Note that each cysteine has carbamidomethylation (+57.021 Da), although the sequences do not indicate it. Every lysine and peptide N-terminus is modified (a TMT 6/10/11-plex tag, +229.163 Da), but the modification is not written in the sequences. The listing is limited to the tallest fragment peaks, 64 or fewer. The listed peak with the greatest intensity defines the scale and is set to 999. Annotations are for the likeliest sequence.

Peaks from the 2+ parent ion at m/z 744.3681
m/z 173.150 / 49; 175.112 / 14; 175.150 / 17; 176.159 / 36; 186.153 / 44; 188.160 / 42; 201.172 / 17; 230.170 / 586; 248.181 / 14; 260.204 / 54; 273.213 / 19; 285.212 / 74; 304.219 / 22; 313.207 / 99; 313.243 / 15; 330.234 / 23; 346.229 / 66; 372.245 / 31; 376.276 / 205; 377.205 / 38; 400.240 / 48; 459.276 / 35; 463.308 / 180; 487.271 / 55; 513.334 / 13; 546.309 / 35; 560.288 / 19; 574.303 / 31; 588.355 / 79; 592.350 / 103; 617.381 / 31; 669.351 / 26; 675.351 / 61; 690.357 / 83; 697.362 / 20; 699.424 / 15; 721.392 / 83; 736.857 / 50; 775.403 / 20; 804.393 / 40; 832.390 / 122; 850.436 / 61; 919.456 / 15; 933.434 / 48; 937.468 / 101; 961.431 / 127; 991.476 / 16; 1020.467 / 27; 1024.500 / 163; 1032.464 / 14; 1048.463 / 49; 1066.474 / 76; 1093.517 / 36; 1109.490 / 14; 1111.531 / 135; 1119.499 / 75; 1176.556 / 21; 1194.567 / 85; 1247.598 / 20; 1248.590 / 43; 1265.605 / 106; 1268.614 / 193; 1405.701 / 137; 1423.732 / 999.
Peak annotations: 230.170 (whole tag), 376.276 (y1), 377.205 (b1), 400.240 (b2-CH4SO), 463.308 (y2), 487.271 (b3-CH4SO), 574.303 (b4-CH4SO), 592.350 (y3), 721.392 (y4), 832.390 (b6-CH4SO), 850.436 (y5), 919.456 (y6-H2O), 937.468 (y6), 961.431 (b7-CH4SO), 1024.500 (y7), 1048.463 (b8-CH4SO), 1093.517 (y8-H2O), 1111.531 (y8)
Ranked matches:
- M[Oxidation]SSSEEESK - near certain
Modifications: oxidation on M1
Monoisotopic mass: 1486.7227 Da
Error: -0.7 ppm
Share of listed intensity explained: 41%
Cleavages seen: 8 of 8
Protein match: Tyrosine--tRNA ligase, cytoplasmic (YARS1, P54577)
Position in protein: 223-231
Taxon: Homo sapiens
Observed mass: 1486.722 Da
Stretches of unproven order: none

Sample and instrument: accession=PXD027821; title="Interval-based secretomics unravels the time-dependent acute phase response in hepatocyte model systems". Taxonomy: Homo sapiens. Secretomes dried, processed by SP3, digested with trypsin/LysC, TMT-labelled, pooled, high-pH reversed-phase fractionated into 8 fractions; nanoLC C18 50 cm, DDA on Q Exactive Plus or Orbitrap Fusion Lumos. Conditions of this sample: material: secretome (cell culture supernatant). The digest was prepared with trypsin.